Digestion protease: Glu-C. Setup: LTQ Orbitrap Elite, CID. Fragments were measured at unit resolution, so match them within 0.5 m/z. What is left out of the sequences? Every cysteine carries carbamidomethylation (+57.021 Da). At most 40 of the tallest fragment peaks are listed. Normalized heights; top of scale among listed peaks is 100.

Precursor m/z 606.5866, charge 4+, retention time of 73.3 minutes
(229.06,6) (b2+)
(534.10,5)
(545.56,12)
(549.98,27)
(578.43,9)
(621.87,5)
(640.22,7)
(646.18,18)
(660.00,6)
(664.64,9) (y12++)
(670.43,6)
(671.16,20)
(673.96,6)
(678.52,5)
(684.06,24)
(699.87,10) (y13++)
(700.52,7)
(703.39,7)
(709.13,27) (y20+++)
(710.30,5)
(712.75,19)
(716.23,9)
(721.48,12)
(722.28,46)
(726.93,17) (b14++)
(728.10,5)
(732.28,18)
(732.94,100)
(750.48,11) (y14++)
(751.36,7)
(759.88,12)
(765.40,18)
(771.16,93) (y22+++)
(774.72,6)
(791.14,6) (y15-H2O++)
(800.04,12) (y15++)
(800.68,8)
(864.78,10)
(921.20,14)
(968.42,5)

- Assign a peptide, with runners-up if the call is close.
  LDANGILKVTAVEKTTGRSAHIE
Estimated probability: 0.99

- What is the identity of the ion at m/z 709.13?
  m/z: 709.13 | Ion: y20+++ | Description: the last 20 residues (NGILKVTAVEKTTGRSAHIE), charge 3+

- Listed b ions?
  b2 and b14.

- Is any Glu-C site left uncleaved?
  Missed cleavages: 1; C-terminal to E13.

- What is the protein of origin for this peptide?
  Ribosome-associated molecular chaperone sks2 (sks2, Q10284), residues 483 to 505.